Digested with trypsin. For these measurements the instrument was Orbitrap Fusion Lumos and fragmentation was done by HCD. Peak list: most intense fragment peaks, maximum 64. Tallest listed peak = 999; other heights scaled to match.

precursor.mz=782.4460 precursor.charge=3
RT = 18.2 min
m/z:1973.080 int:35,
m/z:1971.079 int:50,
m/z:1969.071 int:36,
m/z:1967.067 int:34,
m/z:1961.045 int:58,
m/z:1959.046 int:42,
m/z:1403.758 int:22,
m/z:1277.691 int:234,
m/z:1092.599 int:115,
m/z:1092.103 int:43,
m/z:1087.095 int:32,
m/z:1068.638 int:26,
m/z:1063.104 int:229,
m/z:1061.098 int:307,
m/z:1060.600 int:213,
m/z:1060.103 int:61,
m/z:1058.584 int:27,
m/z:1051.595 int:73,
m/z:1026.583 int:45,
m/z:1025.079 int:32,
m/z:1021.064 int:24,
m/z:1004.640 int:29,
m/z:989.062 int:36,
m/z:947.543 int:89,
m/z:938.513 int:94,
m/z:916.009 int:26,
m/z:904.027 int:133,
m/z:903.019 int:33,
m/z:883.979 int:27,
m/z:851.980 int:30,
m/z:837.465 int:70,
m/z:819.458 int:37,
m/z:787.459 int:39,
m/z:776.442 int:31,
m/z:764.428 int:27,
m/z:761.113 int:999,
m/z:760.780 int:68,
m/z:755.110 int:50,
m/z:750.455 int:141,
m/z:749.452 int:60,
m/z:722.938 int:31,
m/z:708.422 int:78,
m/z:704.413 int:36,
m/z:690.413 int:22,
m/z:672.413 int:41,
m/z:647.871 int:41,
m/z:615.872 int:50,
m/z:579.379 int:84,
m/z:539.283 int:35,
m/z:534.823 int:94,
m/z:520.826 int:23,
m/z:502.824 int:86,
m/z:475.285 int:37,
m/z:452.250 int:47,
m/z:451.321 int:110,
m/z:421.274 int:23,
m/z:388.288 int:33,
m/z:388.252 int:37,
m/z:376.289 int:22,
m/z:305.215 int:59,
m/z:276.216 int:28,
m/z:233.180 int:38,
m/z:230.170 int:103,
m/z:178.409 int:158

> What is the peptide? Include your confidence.
(+304.21)-M(+15.99)SPK(+304.21)PELTEEQK(+304.21) 0.99

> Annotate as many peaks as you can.
305.215 is tag ion, 451.321 is y1, 452.250 is b1, 475.285 is b2-CH4SO, 534.823 is b4++, 539.283 is b2, 579.379 is y2, 647.871 is b6++, 690.413 is y3-H2O, 704.413 is b7++, 708.422 is y3, 761.113 is parent-CH4SO+++, 776.442 is parent-H2O+++, 819.458 is b9++, 837.465 is y4, 883.979 is b10++, 904.027 is y10++, 938.513 is y5, 947.543 is y11++, 1004.640 is b4-CH4SO, 1051.595 is y6, 1068.638 is b4, 1277.691 is y8